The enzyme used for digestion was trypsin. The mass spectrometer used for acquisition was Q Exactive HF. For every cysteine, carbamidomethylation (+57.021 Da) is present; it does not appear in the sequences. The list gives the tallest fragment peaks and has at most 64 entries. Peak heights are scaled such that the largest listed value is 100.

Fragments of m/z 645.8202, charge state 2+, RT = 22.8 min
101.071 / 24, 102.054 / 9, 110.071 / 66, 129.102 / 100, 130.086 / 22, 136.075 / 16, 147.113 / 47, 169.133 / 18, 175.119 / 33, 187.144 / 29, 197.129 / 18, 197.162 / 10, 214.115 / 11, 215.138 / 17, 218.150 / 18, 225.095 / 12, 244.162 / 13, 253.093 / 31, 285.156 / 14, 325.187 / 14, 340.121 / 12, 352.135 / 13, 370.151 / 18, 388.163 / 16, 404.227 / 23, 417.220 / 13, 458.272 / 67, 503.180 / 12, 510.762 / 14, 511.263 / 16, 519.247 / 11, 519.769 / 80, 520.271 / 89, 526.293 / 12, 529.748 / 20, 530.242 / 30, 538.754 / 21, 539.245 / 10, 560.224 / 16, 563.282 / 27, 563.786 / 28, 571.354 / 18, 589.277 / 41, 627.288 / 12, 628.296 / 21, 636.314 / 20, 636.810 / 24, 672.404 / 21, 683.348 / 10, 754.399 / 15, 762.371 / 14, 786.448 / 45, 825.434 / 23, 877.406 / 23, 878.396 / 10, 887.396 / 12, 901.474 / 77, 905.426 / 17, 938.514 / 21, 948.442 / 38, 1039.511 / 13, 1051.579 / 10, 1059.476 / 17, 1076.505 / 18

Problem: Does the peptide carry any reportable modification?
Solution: No, none to report.

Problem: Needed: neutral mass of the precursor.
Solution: 1289.626 Da, obtained as 2 × (m/z − 1.00728).

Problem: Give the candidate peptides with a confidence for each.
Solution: LTQADKDDWAK [secure, 99%]

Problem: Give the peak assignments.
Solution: immonium Q at 101.071; y1-H2O at 129.102; y1-NH3 at 130.086; y1 at 147.113; a2 at 187.144; b2-H2O at 197.129; b2 at 215.138; y2 at 218.150; b3-H2O at 325.187; y3 at 404.227; y9-H2O 2+ at 529.748; y9-NH3 2+ at 530.242; y9 2+ at 538.754; y10 2+ at 589.277; prec-H2O 2+ at 636.810; y6 at 762.371; y7 at 877.406; y8 at 948.442; y9-NH3 at 1059.476; y9 at 1076.505
Probably mixed in: YSHDNTLPVSR (2+), giving y1 at 175.119; b3 at 388.163; y4 at 458.272; y5 at 571.354; y6 at 672.404; y7 at 786.448; y8 at 901.474